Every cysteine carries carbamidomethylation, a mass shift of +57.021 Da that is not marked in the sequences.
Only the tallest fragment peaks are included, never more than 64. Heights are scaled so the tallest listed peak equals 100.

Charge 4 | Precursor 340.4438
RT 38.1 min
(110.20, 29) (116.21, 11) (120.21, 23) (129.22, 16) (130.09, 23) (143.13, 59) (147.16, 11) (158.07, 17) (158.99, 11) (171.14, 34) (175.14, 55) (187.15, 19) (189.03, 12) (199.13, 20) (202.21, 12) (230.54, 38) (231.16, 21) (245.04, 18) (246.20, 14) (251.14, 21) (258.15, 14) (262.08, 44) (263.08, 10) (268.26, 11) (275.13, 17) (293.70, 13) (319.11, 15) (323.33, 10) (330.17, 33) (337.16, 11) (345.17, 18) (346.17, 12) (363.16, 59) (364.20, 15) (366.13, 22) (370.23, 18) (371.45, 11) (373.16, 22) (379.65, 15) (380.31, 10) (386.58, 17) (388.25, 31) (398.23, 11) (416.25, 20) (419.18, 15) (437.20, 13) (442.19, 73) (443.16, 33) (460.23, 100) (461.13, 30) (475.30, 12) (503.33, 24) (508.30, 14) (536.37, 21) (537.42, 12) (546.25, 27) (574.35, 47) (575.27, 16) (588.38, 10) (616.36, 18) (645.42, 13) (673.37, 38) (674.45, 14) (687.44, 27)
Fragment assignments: y1 +R = 175.14; y2 +S = 262.08; y3 +T = 363.16; y4 +P = 460.23; b2 +VA = 171.14; b5 +DIH = 536.37; b6 +H = 673.37; b6^2+ = 337.16; y1-NH3 = 158.07; y3-H2O = 345.17; a2 = 143.13; a3 = 258.15; Imm-H = 110.20; y3 isotope = 364.20; y4 isotope = 461.13; b6 isotope = 674.45
Proposed peptide: VADIHHLIPTSR [0.99]
Elemental formula: C60H99N19O17
Calculated monoisotopic mass: 1357.7466 Da
Mass error: -0.4 ppm
Matched intensity: 38%
Bond coverage: 7 of 11
Observed mass: 1357.746 Da

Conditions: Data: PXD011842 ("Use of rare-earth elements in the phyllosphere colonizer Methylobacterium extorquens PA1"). The sample material stems from Methylorubrum extorquens PA1. Recorded for this sample: strain: PA1; material: bacterial cells. Protein digestion was performed with trypsin. Measured on Orbitrap Fusion (HCD). Expect fragment mass errors of up to 0.5 m/z.